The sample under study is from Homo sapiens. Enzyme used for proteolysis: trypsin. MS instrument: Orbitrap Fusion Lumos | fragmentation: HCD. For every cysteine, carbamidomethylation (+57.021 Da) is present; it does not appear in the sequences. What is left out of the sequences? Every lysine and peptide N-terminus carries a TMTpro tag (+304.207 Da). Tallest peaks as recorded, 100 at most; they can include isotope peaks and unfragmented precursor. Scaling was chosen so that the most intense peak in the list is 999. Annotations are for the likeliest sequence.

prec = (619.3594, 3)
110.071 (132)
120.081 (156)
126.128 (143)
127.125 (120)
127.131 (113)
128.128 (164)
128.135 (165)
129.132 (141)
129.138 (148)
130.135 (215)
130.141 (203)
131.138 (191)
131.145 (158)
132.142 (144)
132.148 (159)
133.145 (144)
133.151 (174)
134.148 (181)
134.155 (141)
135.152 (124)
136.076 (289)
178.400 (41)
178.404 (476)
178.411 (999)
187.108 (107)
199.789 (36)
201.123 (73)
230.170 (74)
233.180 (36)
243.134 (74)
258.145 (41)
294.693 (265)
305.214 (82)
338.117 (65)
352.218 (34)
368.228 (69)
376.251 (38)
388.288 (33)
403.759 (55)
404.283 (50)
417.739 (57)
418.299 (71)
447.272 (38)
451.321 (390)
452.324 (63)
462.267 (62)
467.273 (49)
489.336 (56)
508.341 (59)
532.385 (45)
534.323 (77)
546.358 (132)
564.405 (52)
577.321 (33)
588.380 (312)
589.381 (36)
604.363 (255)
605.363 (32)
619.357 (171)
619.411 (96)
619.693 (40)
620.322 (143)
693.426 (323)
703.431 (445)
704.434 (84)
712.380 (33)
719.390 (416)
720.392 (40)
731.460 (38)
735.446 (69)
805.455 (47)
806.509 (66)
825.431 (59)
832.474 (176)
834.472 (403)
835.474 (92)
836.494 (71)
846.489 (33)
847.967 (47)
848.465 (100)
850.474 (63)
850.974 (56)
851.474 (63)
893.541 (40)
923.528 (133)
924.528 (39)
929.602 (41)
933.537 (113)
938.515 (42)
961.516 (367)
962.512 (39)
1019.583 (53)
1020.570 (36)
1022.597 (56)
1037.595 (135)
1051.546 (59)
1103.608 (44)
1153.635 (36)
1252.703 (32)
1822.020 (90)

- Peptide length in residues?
  11 residues.

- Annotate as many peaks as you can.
  imm(H) 110.071
imm(F) 120.081
tag reporter 126.128
tag reporter 127.125
tag reporter 127.131
tag reporter 128.128
tag reporter 128.135
tag reporter 129.132
tag reporter 129.138
tag reporter 130.135
tag reporter 130.141
tag reporter 131.138
tag reporter 131.145
tag reporter 132.142
tag reporter 132.148
tag reporter 133.145
tag reporter 133.151
tag reporter 134.148
tag reporter 134.155
tag reporter 135.152
y2++ 294.693
whole tag 305.214
y3++ 368.228
b1 376.251
y1 451.321
y1 isotope 452.324
y5++ 462.267
b2 489.336
y7++ 577.321
y2 588.380
y2 isotope 589.381
b3 604.363
b3 isotope 605.363
p+++ 619.357
p+++ isotope 619.693
b4 703.431
b4 isotope 704.434
y3 735.446
b5 834.472
b5 isotope 835.474
y4 836.494
y5 923.528
y5 isotope 924.528
b6 933.537
b7 1020.570
y6 1022.597
b8-H2O 1103.608
y7 1153.635
y8 1252.703

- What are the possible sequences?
  ALDVMVSTFHK (high)